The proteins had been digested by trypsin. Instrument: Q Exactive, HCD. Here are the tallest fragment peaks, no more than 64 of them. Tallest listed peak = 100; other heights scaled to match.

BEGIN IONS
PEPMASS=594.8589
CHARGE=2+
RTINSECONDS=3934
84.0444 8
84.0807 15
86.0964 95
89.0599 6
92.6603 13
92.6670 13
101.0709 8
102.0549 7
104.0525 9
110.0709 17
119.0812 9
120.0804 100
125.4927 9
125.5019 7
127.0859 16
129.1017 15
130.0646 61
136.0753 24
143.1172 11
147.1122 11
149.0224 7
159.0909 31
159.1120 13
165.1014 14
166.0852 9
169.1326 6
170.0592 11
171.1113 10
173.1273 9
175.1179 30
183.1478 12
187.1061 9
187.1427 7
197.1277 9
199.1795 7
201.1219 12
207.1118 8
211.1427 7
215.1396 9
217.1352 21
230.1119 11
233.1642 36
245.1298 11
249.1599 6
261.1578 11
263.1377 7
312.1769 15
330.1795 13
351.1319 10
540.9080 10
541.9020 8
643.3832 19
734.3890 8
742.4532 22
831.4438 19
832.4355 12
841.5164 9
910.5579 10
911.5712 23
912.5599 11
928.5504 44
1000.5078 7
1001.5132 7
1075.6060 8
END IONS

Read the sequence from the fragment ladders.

The precursor has m/z 594.8589 and charge 2+, which gives a neutral mass of 1187.703 Da.

y series, read from the C-terminus, starting from water plus a proton (19.018):
y1 175.1179: +156.1001 = R
y? 643.3832: +468.2653 = a stretch that the mass alone does not identify
y? 742.4532: +99.0700 = V
y? 841.5164: +99.0632 = V
y? 928.5504: +87.0340 = S
y? 1075.6060: +147.0556 = F
MH+ - last y ion: 113.10 = L/I

What the steps support is LFSVV[gap 468.2653]R; they leave the rest open. Read L as L or I.

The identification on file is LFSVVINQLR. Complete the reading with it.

468.2653 Da is INQL, whose residues add up to 468.270.
Calculated mass 1187.703 Da; observed 1187.703 Da.

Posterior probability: 0.99
Peaks accounted for:
imm(Q-NH3)	84.0444
imm(L/I)	86.0964
imm(Q)	101.0709
imm(F)	120.0804
y1	175.1179
a2	233.1642
b2	261.1578
b3-H2O	330.1795
y5	643.3832
y6	742.4532
y7	841.5164
y8	928.5504
y9	1075.6060